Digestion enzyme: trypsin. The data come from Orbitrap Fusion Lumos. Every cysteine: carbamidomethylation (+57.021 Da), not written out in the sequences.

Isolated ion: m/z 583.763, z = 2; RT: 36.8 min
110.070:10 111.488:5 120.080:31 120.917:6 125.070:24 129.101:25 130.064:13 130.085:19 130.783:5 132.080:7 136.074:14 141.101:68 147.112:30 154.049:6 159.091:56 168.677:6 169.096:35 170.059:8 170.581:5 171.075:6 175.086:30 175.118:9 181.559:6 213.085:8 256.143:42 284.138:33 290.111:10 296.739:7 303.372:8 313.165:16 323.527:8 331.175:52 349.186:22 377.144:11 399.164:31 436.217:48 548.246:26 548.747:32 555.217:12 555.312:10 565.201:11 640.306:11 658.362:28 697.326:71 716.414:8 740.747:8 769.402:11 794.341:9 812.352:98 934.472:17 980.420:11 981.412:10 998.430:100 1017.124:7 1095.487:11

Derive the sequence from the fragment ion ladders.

The precursor ion (m/z 583.763, charge 2+) has a neutral mass of 1165.511 Da.

The y ladder begins at 19.018 (water plus a proton) and is read from the C-terminus:
y1 147.112: +128.094 = K
y(n) 349.186: +202.074 = a gap (could be A + M, or D + S, in either order)
y(n) 436.217: +87.031 = S
y(n) 640.306: +204.089 = a gap (could be F + G, in either order)
y(n) 697.326: +57.020 = G
y(n) 812.352: +115.026 = D
y(n) 998.430: +186.078 = W
y(n) 1095.487: +97.057 = P
MH+ - last y ion: 71.03 = A

These steps get as far as APWDG<gap 204.089>S<gap 202.074>K, leaving the gaps open.

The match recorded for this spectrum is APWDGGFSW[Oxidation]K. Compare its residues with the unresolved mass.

The gap of 204.089 is GF, calculated 204.090.
The gap of 202.074 is W[Oxidation], calculated 202.074.
Calculated mass 1165.519 Da; observed 1165.511 Da.

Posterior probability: 90%
Matched peaks:
- y1, 147.112
- y2, 349.186
- y3, 436.217
- y5, 640.306
- y6, 697.326
- y7, 812.352
- y8, 998.430
- y9, 1095.487
- y9++, 548.246
- b2, 169.096
- y1-H2O, 129.101
- y1-NH3, 130.085
- y2-H2O, 331.175
- y7-H2O, 794.341
- y8-H2O, 980.420
- y8-NH3, 981.412
- a2, 141.101
- int PW-CO, 256.143
- int PW, 284.138
- int SW[Oxidation], 290.111
- int DGGF, 377.144
- int PWD, 399.164
- F immonium, 120.080
- W immonium, 159.091
- y9++ isotope, 548.747